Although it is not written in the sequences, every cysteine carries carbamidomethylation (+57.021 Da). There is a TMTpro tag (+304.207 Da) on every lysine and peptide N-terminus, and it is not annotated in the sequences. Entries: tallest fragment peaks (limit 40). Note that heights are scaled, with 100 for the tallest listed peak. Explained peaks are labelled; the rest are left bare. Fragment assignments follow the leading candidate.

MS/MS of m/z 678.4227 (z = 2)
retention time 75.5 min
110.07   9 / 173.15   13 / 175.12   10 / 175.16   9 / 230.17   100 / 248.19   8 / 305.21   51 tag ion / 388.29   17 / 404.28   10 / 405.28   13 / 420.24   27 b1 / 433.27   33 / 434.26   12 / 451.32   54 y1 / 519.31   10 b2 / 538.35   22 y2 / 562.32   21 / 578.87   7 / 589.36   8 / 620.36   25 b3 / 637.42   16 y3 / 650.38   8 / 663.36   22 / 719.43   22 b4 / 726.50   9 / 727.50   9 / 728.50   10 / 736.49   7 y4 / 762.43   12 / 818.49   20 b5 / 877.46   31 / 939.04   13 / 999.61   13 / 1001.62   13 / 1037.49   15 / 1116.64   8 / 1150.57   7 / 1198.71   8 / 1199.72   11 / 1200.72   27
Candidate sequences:
#1 DVTVVSK (prob. 99%)
Modified residues: only the fixed ones
Monoisotopic mass: 1354.8317 Da
Share of listed intensity explained: 34%
Bonds covered: 6 of 6
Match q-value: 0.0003
Organism: Homo sapiens
Order taken from the database: none

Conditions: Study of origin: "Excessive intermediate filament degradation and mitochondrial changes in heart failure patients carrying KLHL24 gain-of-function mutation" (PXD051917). In terms of species, the sample is from Homo sapiens. Proteolytic enzyme: trypsin. Peptides were fragmented with HCD and the spectra were recorded on Orbitrap Exploris 480.